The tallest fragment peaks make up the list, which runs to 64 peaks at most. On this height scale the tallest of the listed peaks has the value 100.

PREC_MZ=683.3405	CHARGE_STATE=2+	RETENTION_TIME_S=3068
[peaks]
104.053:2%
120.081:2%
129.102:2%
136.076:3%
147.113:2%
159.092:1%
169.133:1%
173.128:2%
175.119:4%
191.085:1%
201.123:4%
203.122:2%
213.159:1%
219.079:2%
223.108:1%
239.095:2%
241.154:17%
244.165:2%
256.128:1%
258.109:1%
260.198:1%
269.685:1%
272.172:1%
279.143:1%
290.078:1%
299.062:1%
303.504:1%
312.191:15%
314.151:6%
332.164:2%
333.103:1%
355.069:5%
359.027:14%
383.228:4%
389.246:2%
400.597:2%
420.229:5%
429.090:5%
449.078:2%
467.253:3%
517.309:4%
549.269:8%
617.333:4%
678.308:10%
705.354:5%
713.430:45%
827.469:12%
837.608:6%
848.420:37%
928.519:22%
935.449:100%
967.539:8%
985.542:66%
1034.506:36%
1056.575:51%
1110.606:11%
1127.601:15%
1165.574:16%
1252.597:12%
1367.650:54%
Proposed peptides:
- ISMVSGLEEC[Carbamidomethyl]LK (near certain)
Mods: carbamidomethylation on C10
Formula: C57H100N14O20S2
Share of listed intensity explained: 38%
From protein: Lysine--tRNA ligase (CHLRE_03g160500v5, A8J7C8)
Position in protein: 402-413
Precursor neutral mass: 1364.666 Da
Order not fixed by the main ion series: G6-L7
Assigned peaks:
- imm. M, 104.053
- y1-H2O, 129.102
- y1, 147.113
- a2, 173.128
- b2, 201.123
- y2, 260.198
- b3-H2O, 314.151
- b3, 332.164
- y3, 420.229
- y4, 549.269
- y5, 678.308
- y7, 848.420
- y8, 935.449
- y9, 1034.506
- y10, 1165.574
- y11, 1252.597

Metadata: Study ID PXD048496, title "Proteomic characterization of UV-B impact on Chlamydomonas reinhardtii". This one is from Chlamydomonas reinhardtii. Enzyme used for proteolysis: trypsin. The measurements were made on Q Exactive HF.